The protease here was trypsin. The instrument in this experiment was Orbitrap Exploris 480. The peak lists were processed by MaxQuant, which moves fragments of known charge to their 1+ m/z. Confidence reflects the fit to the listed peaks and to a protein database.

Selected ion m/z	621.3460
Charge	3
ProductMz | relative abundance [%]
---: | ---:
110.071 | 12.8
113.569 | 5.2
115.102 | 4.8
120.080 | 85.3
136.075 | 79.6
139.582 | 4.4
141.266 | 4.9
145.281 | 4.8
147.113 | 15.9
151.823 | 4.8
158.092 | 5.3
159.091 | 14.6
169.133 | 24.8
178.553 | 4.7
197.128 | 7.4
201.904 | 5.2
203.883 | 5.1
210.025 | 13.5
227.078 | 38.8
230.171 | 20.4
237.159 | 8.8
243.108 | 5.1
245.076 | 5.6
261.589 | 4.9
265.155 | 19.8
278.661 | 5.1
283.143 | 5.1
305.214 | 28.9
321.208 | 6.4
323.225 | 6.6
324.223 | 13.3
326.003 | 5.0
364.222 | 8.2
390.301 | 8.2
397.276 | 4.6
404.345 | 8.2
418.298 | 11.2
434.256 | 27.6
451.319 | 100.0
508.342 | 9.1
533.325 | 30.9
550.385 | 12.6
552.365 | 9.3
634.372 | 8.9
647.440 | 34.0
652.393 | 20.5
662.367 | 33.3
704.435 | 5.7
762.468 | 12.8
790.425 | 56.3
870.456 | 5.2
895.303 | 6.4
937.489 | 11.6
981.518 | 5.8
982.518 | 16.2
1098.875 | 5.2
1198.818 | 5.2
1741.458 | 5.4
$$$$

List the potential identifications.
(+304.21)-EVEQFYDPVK(+304.21)
Confidence: near certain

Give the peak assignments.
y1 at 451.319; immonium F at 120.080; immonium Y at 136.075; b4 at 790.425; y3 at 647.440; b3 at 662.367; b2 at 533.325; tag ion at 305.214; b1 at 434.256; internal PV-CO at 169.133; y3++ at 324.223; y4 at 762.468; y2 at 550.385; b5 at 937.489; a3 at 634.372; internal PV at 197.128

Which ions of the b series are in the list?
b1, b2, b3, b4 and b5.

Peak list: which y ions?
y1, y2, y3 and y4.

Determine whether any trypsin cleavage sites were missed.
Count: 0.